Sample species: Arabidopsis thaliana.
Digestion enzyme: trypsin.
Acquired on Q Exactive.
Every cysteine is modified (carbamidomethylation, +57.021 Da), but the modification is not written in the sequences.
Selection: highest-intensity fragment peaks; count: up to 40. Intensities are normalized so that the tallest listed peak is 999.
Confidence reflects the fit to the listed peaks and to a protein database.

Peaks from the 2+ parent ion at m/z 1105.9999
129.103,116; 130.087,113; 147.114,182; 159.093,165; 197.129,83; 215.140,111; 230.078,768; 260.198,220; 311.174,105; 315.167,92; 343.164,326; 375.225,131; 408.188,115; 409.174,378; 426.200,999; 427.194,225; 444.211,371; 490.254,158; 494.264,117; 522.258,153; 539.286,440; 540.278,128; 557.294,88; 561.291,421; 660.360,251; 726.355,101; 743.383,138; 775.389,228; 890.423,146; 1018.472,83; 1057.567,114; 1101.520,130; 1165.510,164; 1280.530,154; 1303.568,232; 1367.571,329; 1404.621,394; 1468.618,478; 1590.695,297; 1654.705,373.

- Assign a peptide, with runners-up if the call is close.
    DNLTLWTSDM[+15.9949]QDDVADDIK - 99%

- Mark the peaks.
  147.114 y1, 260.198 y2, 375.225 y3, 490.254 y4, 561.291 y5, 660.360 y6, 775.389 y7, 890.423 y8, 1018.472 y9, 1165.510 y10, 1280.530 y11, 1367.571 y12, 1468.618 y13, 1654.705 y14, 230.078 b2, 343.164 b3, 444.211 b4, 557.294 b5, 743.383 b6, 129.103 y1-H2O, 130.087 y1-NH3, 1404.621 y13-CH4SO, 1590.695 y14-CH4SO, 426.200 b4-H2O, 539.286 b5-H2O, 726.355 b6-NH3, 1303.568 b11-H2O, 315.167 a3, 197.129 internal-LT-H2O, 215.140 internal-LT, 159.093 imm W